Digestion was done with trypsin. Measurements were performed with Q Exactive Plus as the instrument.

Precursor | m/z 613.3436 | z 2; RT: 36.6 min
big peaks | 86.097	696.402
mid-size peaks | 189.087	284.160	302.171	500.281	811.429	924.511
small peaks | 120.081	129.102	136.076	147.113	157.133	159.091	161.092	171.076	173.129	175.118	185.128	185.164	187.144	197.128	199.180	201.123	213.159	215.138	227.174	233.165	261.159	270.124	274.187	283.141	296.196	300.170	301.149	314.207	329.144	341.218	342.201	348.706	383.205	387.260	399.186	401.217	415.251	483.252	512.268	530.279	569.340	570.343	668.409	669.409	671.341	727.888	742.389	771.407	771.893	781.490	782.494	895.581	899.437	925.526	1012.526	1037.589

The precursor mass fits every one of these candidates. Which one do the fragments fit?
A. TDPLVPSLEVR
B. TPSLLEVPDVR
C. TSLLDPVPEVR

C fits best. Count the b and y ions that match: 3 for A, 2 for B and 12 for C.

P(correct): 99%
Fragment ions: 175.12 [y1], 274.19 [y2], 500.28 [y4], 696.40 [y6], 348.71 [y6^2+], 811.43 [y7], 924.51 [y8], 1037.59 [y9], 189.09 [b2], 302.17 [b3], 415.25 [b4], 530.28 [b5], 483.25 [y4-NH3], 171.08 [b2-H2O], 284.16 [b3-H2O], 512.27 [b5-H2O], 161.09 [a2], 387.26 [a4], 173.13 [internal-SL-CO], 197.13 [internal-PV], 199.18 [internal-LL-CO], 201.12 [internal-SL], 227.17 [internal-LL], 296.20 [internal-SLL-H2O], 314.21 [internal-SLL], 342.20 [internal-LLD], 86.10 [immonium L/I]